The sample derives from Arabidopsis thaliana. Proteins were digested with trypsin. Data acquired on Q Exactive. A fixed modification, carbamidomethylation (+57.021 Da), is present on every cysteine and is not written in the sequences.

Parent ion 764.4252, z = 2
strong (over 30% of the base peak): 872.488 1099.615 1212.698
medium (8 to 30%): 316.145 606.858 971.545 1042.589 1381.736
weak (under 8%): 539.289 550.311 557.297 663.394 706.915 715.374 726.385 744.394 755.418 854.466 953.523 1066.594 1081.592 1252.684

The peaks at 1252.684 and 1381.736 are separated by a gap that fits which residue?
The observed gap, 129.052, agrees with the residue mass of glutamate (E), 129.043.

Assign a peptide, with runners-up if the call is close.
DSIIGAVPRETLEK
Chance of being right: 99%

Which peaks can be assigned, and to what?
1099.615: y10; 1212.698: y11; 872.488: y7; 971.545: y8; 316.145: b3; 606.858: y11++; 1042.589: y9; 1381.736: b13; 1252.684: b12; 550.311: y10++; 1081.592: y10-H2O; 663.394: y12++; 557.297: b6; 706.915: y13++; 755.418: parent-H2O++; 854.466: y7-H2O; 539.289: b6-H2O; 726.385: int(PRETLE)

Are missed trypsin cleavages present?
Cleavage was missed after R9, for a total of 1.

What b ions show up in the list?
b3, b6, b12 and b13.